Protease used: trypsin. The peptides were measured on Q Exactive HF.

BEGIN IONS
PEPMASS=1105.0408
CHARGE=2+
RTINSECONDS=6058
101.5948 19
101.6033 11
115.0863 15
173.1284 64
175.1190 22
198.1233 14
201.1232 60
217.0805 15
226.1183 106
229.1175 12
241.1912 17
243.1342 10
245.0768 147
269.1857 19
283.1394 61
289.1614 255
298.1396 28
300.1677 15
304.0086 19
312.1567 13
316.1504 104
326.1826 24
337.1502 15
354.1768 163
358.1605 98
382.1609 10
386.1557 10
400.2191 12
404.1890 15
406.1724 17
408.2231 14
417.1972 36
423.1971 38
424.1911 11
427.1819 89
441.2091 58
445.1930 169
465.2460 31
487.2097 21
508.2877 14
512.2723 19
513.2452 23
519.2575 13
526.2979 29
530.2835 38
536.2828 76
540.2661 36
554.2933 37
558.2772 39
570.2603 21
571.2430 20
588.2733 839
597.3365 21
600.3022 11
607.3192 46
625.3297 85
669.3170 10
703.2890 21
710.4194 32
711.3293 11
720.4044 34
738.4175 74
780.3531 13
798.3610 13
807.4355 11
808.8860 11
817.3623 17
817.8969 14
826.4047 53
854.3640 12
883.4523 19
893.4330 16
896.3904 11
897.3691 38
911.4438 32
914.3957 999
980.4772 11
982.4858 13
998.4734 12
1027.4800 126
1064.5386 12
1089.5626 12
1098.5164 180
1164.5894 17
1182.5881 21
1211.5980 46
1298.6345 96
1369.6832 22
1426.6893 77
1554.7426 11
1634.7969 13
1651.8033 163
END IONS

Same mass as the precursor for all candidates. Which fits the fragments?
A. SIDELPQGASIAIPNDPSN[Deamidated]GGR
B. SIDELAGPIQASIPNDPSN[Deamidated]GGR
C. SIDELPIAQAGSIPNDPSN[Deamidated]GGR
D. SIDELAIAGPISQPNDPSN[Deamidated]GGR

A

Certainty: near certain, 99%
Peak labels:
y1	175.1190
y3	289.1614
y4	404.1890
y6	588.2733
y9	914.3957
y10	1027.4800
y11	1098.5164
y12	1211.5980
y13	1298.6345
y15	1426.6893
y16	1554.7426
y17	1651.8033
y17²⁺	826.4047
b2	201.1232
b3	316.1504
b4	445.1930
b5	558.2772
b9	911.4438
b10	998.4734
y6-H2O	570.2603
y6-NH3	571.2430
y9-H2O	896.3904
y9-NH3	897.3691
y17-NH3²⁺	817.8969
b3-H2O	298.1396
b4-H2O	427.1819
b5-H2O	540.2661
b9-H2O	893.4330
b12-H2O	1164.5894
a2	173.1284
a4	417.1972
a5	530.2835
a9	883.4523
int PQ-CO	198.1233
int DE-CO	217.0805
int PQ	226.1183
int ID	229.1175
int EL	243.1342
int DE	245.0768
int PQG	283.1394
int PQGA	354.1768
int IDE	358.1605
int PQGAS	441.2091
int PQGASI	554.2933